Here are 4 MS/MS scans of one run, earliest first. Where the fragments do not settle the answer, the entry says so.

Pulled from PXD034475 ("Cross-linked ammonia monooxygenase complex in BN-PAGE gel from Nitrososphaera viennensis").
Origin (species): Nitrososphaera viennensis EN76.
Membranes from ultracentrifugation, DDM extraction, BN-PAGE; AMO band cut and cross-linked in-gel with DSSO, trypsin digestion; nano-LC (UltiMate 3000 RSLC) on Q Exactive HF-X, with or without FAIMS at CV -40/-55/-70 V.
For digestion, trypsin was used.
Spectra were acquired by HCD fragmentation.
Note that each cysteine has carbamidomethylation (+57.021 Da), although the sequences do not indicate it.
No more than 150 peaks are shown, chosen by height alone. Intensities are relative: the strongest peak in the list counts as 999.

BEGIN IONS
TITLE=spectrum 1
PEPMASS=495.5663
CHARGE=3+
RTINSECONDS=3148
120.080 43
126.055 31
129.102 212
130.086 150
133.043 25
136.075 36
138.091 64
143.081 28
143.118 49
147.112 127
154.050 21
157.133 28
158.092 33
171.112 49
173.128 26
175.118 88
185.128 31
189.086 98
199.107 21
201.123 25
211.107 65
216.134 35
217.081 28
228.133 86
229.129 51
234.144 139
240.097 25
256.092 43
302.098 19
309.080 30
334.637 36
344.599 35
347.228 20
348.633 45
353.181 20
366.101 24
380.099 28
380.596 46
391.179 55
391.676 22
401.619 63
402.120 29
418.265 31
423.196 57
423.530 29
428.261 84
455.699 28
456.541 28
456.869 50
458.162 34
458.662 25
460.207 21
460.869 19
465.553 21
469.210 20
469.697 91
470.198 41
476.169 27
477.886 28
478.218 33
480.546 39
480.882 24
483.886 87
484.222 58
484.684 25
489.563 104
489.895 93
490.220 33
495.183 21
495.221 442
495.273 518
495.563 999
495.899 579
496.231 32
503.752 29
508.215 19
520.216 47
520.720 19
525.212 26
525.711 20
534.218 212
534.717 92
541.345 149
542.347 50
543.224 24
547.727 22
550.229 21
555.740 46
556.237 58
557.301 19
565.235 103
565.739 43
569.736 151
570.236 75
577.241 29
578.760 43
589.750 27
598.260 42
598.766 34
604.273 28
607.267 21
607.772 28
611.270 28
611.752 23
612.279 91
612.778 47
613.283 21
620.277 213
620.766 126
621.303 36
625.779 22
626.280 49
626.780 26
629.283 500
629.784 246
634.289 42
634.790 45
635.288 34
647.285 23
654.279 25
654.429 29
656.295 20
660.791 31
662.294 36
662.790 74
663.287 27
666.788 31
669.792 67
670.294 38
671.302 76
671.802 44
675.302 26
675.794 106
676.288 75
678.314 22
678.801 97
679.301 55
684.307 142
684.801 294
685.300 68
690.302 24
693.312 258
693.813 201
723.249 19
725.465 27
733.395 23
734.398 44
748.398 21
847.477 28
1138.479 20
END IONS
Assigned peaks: 147.11 is y1; 234.14 is y2; 347.23 is y3; 418.27 is y4; 478.22 is y8^2; 578.76 is y10^2; 629.28 is y11^2; 693.31 is y12^2; 228.13 is b2; 129.10 is y1-H2O; 130.09 is y1-NH3; 216.13 is y2-H2O; 201.12 is y4-NH3^2; 620.28 is y11-H2O^2; 620.77 is y11-NH3^2; 684.31 is y12-H2O^2; 684.80 is y12-NH3^2; 211.11 is b2-NH3; 489.56 is precursor-H2O^3; 495.56 is precursor^3; 489.90 is precursor-H2O^3 13C; 495.90 is precursor^3 13C; 496.23 is precursor^3 13C2; 629.78 is y11^2 13C; 685.30 is y12-NH3^2 13C; 693.81 is y12^2 13C
Peptide candidates:
#1 VQTSNQIEEALSK plus a calcium ion in place of two protons (+37.947 Da), site not determined, fairly high, 90%
Taxon: Nitrososphaera viennensis

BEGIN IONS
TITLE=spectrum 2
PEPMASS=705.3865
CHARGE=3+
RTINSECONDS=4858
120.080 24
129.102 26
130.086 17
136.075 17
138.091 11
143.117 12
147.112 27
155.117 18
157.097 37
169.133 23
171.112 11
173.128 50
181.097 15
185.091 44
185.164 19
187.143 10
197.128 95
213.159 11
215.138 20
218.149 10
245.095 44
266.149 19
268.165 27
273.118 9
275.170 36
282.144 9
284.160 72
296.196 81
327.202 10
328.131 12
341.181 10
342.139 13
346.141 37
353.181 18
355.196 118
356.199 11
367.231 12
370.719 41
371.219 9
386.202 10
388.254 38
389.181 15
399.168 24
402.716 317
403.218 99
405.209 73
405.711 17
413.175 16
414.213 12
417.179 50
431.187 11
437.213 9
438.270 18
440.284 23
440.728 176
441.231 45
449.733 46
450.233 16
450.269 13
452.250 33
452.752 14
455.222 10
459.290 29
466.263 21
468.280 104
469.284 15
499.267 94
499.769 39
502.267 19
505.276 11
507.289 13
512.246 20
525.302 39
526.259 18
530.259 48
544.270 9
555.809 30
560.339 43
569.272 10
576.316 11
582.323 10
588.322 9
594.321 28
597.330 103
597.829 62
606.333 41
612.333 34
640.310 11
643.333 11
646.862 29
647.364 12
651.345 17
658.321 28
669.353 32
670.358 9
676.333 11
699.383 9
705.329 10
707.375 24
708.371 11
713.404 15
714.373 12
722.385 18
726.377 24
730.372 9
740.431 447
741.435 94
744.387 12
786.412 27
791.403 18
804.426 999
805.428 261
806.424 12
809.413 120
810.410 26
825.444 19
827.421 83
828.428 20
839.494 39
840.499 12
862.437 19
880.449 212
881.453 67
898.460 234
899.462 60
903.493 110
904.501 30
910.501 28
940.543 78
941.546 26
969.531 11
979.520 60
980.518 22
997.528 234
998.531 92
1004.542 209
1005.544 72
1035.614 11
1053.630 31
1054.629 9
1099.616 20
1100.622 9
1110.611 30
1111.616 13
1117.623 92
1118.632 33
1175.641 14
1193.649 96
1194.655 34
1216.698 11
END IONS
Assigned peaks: 147.11 is y1; 218.15 is y2; 275.17 is y3; 138.09 is y3^2; 388.25 is y4; 459.29 is y5; 560.34 is y6; 707.38 is y7; 804.43 is y8; 402.72 is y8^2; 903.49 is y9; 452.25 is y9^2; 1004.54 is y10; 1117.62 is y11; 1216.70 is y12; 185.09 is b2; 284.16 is b3; 355.20 is b4; 468.28 is b5; 525.30 is b6; 612.33 is b7; 669.35 is b8; 827.42 is b10; 898.46 is b11; 997.53 is b12; 1110.61 is b13; 129.10 is y1-H2O; 130.09 is y1-NH3; 740.43 is y8-CH4SO; 786.41 is y8-H2O; 370.72 is y8-CH4SO^2; 839.49 is y9-CH4SO; 940.54 is y10-CH4SO; 1053.63 is y11-CH4SO; 1099.62 is y11-H2O; 266.15 is b3-H2O; 450.27 is b5-H2O; 507.29 is b6-H2O; 594.32 is b7-H2O; 651.35 is b8-H2O; 722.39 is b9-H2O; 809.41 is b10-H2O; 880.45 is b11-H2O; 979.52 is b12-H2O; 1193.65 is b14-H2O; 157.10 is a2; 327.20 is a4; 440.28 is a5; 969.53 is a12; 699.38 is precursor-H2O^3; 143.12 is VA-CO internal; 169.13 is PV-CO internal; 171.11 is VA internal; 185.16 is VL-CO internal; 187.14 is LT-CO internal; 197.13 is PV internal; 213.16 is VL internal; 215.14 is LT internal; 245.10 is PM[Oxidation] internal; 268.17 is PVA internal; 273.12 is GSGA internal; 328.13 is PM[Oxidation]T-H2O internal; 346.14 is PM[Oxidation]T internal; 417.18 is PM[Oxidation]TA internal; 438.27 is PVALG internal; 530.26 is PM[Oxidation]TAL internal; 356.20 is b4 13C; 371.22 is y8-CH4SO^2 13C; 403.22 is y8^2 13C; 452.75 is y9^2 13C; 469.28 is b5 13C; 670.36 is b8 13C; 741.44 is y8-CH4SO 13C; 805.43 is y8 13C; 806.42 is y8 13C2; 810.41 is b10-H2O 13C; 828.43 is b10 13C; 840.50 is y9-CH4SO 13C; 881.45 is b11-H2O 13C; 899.46 is b11 13C; 904.50 is y9 13C; 941.55 is y10-CH4SO 13C; 980.52 is b12-H2O 13C; 998.53 is b12 13C; 1005.54 is y10 13C; 1054.63 is y11-CH4SO 13C; 1100.62 is y11-H2O 13C; 1111.62 is b13 13C; 1118.63 is y11 13C; 1194.66 is b14-H2O 13C
Peptide candidates:
#1 SPVALGSGASAVLTVPM[Oxidation]TALGAK, high, 98%
Modified residues: oxidation on M17
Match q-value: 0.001
Taxon: Nitrososphaera viennensis

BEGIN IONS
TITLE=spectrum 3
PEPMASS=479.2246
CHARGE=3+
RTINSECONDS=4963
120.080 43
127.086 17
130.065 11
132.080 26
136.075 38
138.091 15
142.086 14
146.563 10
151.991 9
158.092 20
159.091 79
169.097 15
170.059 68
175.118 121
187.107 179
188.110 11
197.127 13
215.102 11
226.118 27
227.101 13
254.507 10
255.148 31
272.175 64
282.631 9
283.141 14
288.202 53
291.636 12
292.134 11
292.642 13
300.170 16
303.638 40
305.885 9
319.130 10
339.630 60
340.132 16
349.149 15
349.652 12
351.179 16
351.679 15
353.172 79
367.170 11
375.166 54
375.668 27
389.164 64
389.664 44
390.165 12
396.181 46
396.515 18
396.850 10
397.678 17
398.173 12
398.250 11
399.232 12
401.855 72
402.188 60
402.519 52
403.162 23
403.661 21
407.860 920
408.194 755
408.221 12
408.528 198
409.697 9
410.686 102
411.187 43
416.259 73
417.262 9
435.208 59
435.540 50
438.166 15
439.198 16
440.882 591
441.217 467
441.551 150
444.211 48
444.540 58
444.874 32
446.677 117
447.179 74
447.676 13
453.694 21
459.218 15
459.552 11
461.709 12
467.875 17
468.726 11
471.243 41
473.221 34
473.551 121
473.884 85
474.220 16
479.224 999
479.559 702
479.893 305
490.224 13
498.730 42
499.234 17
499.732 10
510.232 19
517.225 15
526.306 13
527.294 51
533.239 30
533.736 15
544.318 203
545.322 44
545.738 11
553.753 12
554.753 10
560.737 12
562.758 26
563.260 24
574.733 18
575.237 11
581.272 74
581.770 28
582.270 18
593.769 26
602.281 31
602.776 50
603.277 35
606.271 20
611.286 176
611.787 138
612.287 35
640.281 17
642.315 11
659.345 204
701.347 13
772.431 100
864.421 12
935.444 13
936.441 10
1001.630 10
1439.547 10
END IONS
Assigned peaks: 175.12 is y1; 288.20 is y2; 416.26 is y3; 544.32 is y4; 349.15 is y5^2; 498.73 is y7^2; 562.76 is y8^2; 611.29 is y9^2; 407.86 is y9^3; 440.88 is y10^3; 215.10 is b2; 158.09 is y1-NH3; 398.25 is y3-H2O; 399.23 is y3-NH3; 526.31 is y4-H2O; 527.29 is y4-NH3; 553.75 is y8-H2O^2; 602.28 is y9-H2O^2; 602.78 is y9-NH3^2; 187.11 is a2; 473.22 is precursor-H2O^3; 473.55 is precursor-NH3^3; 479.22 is precursor^3; 159.09 is imm. W; 188.11 is a2 13C; 349.65 is y5^2 13C; 408.19 is y9^3 13C; 408.53 is y9^3 13C2; 417.26 is y3 13C; 441.22 is y10^3 13C; 441.55 is y10^3 13C2; 473.88 is precursor-NH3^3 13C; 474.22 is precursor-NH3^3 13C2; 479.56 is precursor^3 13C; 479.89 is precursor^3 13C2; 499.23 is y7^2 13C; 499.73 is y7^2 13C2; 545.32 is y4 13C; 563.26 is y8^2 13C; 603.28 is y9-NH3^2 13C; 611.79 is y9^2 13C; 612.29 is y9^2 13C2
Peptide candidates:
#1 DVPQWLDQQIR with a calcium ion in place of two protons (+37.947 Da); the site is not settled, fairly high, 90%
Taxon: Nitrososphaera viennensis

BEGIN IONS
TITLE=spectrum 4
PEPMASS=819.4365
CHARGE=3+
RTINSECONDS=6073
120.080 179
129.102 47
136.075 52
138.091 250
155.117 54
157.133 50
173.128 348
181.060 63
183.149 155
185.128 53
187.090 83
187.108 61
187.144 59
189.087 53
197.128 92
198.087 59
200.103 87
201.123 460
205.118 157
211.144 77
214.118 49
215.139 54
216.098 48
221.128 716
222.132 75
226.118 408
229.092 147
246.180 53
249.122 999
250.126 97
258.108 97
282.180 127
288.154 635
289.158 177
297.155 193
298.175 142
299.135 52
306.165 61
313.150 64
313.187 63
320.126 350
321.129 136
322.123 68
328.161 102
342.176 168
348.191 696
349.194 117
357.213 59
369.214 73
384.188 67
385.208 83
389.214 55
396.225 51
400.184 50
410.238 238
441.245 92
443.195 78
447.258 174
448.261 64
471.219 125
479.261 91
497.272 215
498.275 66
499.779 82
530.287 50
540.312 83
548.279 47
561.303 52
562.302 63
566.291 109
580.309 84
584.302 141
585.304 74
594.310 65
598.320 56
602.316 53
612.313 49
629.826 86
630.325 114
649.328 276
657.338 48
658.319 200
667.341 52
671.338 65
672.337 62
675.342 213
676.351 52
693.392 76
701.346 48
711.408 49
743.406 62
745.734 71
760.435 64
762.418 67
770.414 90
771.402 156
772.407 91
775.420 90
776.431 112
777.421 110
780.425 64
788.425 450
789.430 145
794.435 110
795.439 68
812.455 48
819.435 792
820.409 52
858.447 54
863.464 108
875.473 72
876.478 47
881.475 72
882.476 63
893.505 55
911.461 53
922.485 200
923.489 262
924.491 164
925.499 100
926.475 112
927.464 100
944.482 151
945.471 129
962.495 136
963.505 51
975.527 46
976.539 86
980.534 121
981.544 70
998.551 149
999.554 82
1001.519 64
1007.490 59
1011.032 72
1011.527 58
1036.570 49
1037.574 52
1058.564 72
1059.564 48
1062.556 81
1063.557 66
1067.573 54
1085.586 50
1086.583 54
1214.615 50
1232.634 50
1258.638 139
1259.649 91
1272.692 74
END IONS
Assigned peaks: no ion series assigned
Peptide candidates: no reliable match